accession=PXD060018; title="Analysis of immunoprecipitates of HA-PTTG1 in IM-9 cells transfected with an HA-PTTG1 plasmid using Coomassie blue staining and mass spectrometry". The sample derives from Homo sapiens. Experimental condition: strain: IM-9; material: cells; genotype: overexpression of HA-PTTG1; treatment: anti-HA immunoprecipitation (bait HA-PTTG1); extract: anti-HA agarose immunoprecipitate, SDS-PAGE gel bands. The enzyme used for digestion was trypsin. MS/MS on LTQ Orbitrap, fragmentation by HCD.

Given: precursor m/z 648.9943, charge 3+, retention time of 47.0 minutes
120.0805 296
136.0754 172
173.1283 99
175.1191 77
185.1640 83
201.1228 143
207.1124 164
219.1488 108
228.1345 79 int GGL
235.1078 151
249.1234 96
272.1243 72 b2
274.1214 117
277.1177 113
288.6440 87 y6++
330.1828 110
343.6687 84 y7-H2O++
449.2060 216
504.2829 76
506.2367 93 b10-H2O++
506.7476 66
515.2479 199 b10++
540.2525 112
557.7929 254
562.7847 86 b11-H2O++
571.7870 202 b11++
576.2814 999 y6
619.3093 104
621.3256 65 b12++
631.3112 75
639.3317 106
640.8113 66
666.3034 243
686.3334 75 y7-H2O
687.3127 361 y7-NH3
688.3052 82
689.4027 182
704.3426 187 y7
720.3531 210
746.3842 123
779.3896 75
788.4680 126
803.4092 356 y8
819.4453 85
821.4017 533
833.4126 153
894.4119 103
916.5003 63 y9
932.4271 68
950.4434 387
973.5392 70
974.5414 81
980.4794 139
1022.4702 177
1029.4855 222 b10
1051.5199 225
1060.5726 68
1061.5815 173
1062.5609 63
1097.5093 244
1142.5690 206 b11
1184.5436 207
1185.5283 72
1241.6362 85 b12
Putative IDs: {"[+43.0058]-EVKLEESGGGLVQPGGSMK": "very weak, 30%"}
Neutral mass: 1943.961 Da